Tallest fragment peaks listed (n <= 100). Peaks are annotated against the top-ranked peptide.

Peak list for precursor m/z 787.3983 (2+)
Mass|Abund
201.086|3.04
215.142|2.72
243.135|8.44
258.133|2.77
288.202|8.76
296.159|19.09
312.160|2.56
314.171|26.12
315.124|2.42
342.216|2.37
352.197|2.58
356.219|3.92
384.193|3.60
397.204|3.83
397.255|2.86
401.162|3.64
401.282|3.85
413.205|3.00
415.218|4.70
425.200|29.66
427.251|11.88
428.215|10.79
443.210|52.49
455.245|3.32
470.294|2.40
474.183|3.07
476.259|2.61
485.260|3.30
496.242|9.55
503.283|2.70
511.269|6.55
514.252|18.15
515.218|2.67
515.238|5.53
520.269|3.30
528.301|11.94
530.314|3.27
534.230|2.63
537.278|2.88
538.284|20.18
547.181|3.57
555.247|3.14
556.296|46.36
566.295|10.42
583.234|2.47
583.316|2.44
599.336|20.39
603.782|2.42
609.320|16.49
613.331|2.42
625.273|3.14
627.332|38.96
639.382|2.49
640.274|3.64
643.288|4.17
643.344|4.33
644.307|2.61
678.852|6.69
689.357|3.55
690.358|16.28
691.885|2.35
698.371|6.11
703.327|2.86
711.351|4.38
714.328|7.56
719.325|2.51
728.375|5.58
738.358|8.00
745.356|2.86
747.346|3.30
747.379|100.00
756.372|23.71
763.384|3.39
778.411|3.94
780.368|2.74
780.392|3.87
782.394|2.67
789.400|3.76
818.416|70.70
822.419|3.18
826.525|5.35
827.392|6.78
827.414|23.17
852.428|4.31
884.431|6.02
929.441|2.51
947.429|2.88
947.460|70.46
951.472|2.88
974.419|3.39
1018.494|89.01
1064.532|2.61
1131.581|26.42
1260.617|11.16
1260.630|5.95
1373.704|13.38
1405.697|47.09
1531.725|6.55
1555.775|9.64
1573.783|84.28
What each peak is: 201.09 b_2+, 243.14 int. LE, 288.20 y_2+, 296.16 b_3-H2O+, 314.17 b_3+, 356.22 int. LEL, 401.28 y_3+, 415.22 a_4+, 425.20 b_4-H2O+, 427.25 int. ALEL, 443.21 b_4+, 528.30 a_5+, 538.28 b_5-H2O+, 556.30 b_5+, 566.30 y_10++, 599.34 a_6+, 609.32 b_6-H2O+, 627.33 b_6+, 690.36 y_5+, 728.38 a_7+, 738.36 b_7-H2O+, 747.38 y_6+, 756.37 b_7+, 818.42 y_7+, 827.41 b_8+, 884.43 b_9+, 929.44 y_8-H2O+, 947.46 y_8+, 1018.49 y_9+, 1131.58 y_10+, 1260.63 y_11+, 1373.70 y_12+, 1573.78 prec+
Candidates, best first:
  EALELAEAGC[+57.0215]EIIR (0.99)
Modified residues: carbamidomethylation on C10 | Molecular formula: C66H112N18O24S | Intensity explained: 73% | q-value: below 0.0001 | Species: Akkermansia muciniphila | Precursor neutral mass: 1572.782 Da | Residues whose order the peaks leave open: E1-A2, C10-E11, I13-R14

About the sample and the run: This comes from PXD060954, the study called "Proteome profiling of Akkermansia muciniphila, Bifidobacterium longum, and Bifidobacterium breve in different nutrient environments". Taxonomy: Akkermansia muciniphila ATCC BAA-835. Conditions of this sample: strain: ATCC BAA-835; treatment: monoculture; medium: BHI base medium; material: cell pellet; time: 24 h. The proteins underwent trypsin digestion. Tandem mass spectra were obtained on timsTOF Pro.